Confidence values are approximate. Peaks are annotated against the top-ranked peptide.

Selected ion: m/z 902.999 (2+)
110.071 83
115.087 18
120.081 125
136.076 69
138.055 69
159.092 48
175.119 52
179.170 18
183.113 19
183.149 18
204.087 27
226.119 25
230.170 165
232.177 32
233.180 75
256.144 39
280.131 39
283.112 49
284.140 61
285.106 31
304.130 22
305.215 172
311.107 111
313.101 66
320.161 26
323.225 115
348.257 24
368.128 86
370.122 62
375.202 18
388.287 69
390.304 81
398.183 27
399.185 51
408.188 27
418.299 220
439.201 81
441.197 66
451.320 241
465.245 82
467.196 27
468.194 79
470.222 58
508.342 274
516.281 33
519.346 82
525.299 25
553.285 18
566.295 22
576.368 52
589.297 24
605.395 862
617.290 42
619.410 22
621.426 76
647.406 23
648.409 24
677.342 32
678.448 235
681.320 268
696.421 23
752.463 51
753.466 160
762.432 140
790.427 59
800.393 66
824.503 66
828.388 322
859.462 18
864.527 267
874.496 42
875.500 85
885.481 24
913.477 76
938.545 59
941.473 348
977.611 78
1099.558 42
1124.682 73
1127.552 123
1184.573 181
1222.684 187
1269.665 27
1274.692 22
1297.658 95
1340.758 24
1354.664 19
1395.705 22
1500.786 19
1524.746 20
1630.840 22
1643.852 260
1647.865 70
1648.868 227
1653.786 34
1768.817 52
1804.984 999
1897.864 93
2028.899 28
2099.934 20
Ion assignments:
120.08 immonium F
159.09 immonium W
305.22 whole tag
451.32 y1
465.25 b1
508.34 y2
566.30 b2
621.43 y3
678.45 y4
681.32 b3
800.39 a4
828.39 b4
864.53 y5
913.48 a5
941.47 b5
977.61 y6
1099.56 a6
1124.68 y7
1127.55 b6
1184.57 b7
1222.68 y8-17
1269.67 a8
1297.66 b8
1340.76 y9
1804.98 prec
Call: [+304.2071]-C[+57.0215]TDFIWGIGK[+304.2071], 0.99
Mods: a TMTpro tag on the N-terminus, carbamidomethylation on C1 and a TMTpro tag on K10; Explained intensity: 47%; Backbone bonds with an ion: 9 of 9; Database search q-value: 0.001; Source protein: Protein kinase C gamma type (Prkcg, P63319); Residues: 52-61; Taxon: Rattus norvegicus; Observed mass: 1803.983 Da

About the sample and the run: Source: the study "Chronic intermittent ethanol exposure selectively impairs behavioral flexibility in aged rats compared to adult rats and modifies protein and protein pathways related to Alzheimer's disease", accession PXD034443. This sample is of Rattus norvegicus origin. Sample conditions: material: hippocampus; time: young adult (8 weeks old at start); tmt mix: ethanol gavage and water gavage rats; fraction: 14. Protein cleavage by trypsin. The instrument in this experiment was Q Exactive HF.